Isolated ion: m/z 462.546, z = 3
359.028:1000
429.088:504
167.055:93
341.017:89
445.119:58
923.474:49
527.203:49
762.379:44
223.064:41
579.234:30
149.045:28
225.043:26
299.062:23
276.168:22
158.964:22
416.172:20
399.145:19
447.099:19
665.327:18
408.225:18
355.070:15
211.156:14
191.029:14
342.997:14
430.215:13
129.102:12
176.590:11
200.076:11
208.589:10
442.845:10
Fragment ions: {"408.225": "y4", "665.327": "y7 +AAD", "762.379": "y8 +P", "430.215": "y9(2+) +P", "399.145": "b4", "200.076": "b4(2+)", "527.203": "b5 +Q", "129.102": "y1-H2O"}
Possible identities:
1. HGGM(ox)QPPAADFGGK [0.90]
PTMs: oxidation on M4; Formula: C59H88N18O19S; Calculated monoisotopic mass: 1384.6194 Da; Source protein: Uncharacterized protein (NVIE_028080, A0A060HKP0); Residues: 30-43; Taxon: Nitrososphaera viennensis; Measured neutral mass: 1384.616 Da; Order not fixed by the main ion series: H1-M4, A8-D10, F11-K14

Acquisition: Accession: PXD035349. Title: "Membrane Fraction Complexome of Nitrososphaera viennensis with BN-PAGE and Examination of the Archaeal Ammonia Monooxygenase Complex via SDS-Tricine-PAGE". The sample under study is from Nitrososphaera viennensis EN76. Recorded for this sample: strain: EN76; material: membrane fraction; medium: freshwater medium with ammonium chloride and pyruvate; setting: continuous bioreactor culture; extract: n-dodecyl-beta-D-maltoside solubilised membrane proteins, gel bands. Cleavage enzyme: trypsin. The mass spectrometer used for acquisition was Q Exactive HF. The software merged each recognised isotope cluster into one peak at charge 1.